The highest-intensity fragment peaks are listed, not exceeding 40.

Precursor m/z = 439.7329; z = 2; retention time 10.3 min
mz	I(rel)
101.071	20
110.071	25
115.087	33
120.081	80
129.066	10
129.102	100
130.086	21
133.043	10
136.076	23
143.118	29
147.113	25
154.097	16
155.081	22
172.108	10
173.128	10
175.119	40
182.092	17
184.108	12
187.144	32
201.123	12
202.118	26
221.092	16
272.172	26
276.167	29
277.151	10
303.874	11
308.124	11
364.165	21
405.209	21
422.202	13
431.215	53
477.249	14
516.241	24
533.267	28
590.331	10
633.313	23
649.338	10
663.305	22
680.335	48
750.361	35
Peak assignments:
y1-H2O	129.102
y1-NH3	130.086
C(cam) immonium	133.043
y1	147.113
y3	364.165
prec-NH3^2	431.215
y4	477.249
y5	590.331
y6	750.361
Best candidate: KC[Carbamidomethyl]ILC[Carbamidomethyl]GK - 0.90; KC[Carbamidomethyl]IIC[Carbamidomethyl]GK - 0.10
Matched intensity: 29%; Backbone bonds with an ion: 5 of 6; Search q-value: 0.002; Stretches of unproven order: C5-G6

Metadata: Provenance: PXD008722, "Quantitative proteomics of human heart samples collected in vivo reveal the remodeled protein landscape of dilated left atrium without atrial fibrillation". The origin of the sample is Homo sapiens. Recorded for this sample: material: right atrium biopsy; clinical group: mitral valve regurgitation; fraction: 7. Digestion protease: trypsin. Fragmentation: HCD; instrument: Q Exactive.